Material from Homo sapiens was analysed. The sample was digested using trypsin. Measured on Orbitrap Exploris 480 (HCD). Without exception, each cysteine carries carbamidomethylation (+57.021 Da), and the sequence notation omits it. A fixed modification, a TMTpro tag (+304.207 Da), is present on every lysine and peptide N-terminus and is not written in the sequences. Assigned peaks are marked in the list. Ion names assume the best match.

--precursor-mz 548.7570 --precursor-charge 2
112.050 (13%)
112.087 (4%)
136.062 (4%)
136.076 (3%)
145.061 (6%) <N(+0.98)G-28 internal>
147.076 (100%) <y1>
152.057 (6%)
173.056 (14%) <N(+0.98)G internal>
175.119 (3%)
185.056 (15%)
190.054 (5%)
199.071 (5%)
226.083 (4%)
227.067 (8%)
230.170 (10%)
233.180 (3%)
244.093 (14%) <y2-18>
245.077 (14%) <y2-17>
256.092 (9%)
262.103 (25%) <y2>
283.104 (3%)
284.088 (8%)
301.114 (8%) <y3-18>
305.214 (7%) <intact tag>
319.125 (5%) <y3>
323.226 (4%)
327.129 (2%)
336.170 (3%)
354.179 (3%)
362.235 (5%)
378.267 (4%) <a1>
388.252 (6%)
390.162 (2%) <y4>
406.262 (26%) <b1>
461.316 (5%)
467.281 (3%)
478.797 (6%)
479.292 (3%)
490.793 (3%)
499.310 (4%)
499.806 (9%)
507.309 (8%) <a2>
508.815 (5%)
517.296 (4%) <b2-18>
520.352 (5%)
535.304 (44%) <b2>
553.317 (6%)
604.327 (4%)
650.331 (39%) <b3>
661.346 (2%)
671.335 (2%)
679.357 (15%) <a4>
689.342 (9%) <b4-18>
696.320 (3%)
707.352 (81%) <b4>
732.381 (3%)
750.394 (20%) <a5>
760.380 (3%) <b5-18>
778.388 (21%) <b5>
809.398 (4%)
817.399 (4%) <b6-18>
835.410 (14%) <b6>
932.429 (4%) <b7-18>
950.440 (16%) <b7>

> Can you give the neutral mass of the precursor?
It comes to 1095.499 Da, via (m/z − 1.00728) × 2.

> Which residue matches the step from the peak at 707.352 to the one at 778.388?
The gap is 71.036, which matches alanine (A), residue mass 71.037.

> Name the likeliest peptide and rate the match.
  TEN(+0.98)GAGDQ - high, 99%

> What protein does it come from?
Lupus La protein (SSB, P05455), residues 401 to 408.

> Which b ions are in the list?
b1, b2, b3, b4, b5, b6 and b7.

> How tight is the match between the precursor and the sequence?
The expected m/z is 548.7575, making the error -0.9 ppm.